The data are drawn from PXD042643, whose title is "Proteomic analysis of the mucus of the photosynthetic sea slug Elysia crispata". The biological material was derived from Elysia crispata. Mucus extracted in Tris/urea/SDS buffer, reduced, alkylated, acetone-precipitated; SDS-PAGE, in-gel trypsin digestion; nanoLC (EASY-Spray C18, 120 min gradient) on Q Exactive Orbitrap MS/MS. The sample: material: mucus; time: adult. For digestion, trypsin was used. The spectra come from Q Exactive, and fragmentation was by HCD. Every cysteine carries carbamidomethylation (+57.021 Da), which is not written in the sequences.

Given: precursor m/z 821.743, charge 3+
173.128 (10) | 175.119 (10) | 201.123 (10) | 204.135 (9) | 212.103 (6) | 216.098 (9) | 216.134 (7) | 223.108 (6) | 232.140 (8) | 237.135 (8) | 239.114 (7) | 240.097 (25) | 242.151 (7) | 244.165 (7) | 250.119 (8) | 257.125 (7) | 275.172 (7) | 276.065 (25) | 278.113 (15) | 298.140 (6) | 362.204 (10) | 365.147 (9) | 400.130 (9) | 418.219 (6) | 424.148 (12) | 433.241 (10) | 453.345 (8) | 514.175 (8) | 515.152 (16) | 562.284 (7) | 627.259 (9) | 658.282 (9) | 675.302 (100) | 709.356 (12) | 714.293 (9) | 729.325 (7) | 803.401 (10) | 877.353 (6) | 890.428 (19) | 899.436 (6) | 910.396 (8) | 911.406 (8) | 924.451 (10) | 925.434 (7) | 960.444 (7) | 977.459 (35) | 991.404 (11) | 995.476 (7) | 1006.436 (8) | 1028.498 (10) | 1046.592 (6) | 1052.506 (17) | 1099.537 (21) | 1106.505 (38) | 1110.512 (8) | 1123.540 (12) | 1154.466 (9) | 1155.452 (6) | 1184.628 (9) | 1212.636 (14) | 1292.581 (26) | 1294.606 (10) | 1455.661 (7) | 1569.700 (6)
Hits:
  ISQLDDRAEALQAGASQFEASAGK, probability 0.99
Molecular formula: C103H167N31O39
Calculated mass: 2462.2037 Da
Share of listed intensity explained: 34%
Organism: Elysia crispata
Explained peaks:
173.128 (10) <a2> | 175.119 (10) <?> | 201.123 (10) <b2> | 204.135 (9) <y2> | 212.103 (6) <?> | 216.098 (9) <int GAS> | 216.134 (7) <?> | 223.108 (6) <?> | 232.140 (8) <?> | 237.135 (8) <?> | 239.114 (7) <?> | 240.097 (25) <?> | 242.151 (7) <?> | 244.165 (7) <?> | 250.119 (8) <?> | 257.125 (7) <int QAG> | 275.172 (7) <y3> | 276.065 (25) <?> | 278.113 (15) <?> | 298.140 (6) <?> | 362.204 (10) <y4> | 365.147 (9) <?> | 400.130 (9) <?> | 418.219 (6) <?> | 424.148 (12) <?> | 433.241 (10) <y5> | 453.345 (8) <?> | 514.175 (8) <?> | 515.152 (16) <?> | 562.284 (7) <y6> | 627.259 (9) <?> | 658.282 (9) <?> | 675.302 (100) <?> | 709.356 (12) <y7> | 714.293 (9) <?> | 729.325 (7) <?> | 803.401 (10) <?> | 877.353 (6) <?> | 890.428 (19) <?> | 899.436 (6) <?> | 910.396 (8) <?> | 911.406 (8) <?> | 924.451 (10) <y9> | 925.434 (7) <?> | 960.444 (7) <?> | 977.459 (35) <y10-18> | 991.404 (11) <?> | 995.476 (7) <y10> | 1006.436 (8) <?> | 1028.498 (10) <b9> | 1046.592 (6) <?> | 1052.506 (17) <y11> | 1099.537 (21) <b10> | 1106.505 (38) <y12-17> | 1110.512 (8) <?> | 1123.540 (12) <y12> | 1154.466 (9) <?> | 1155.452 (6) <?> | 1184.628 (9) <a11> | 1212.636 (14) <b11> | 1292.581 (26) <?> | 1294.606 (10) <?> | 1455.661 (7) <?> | 1569.700 (6) <?>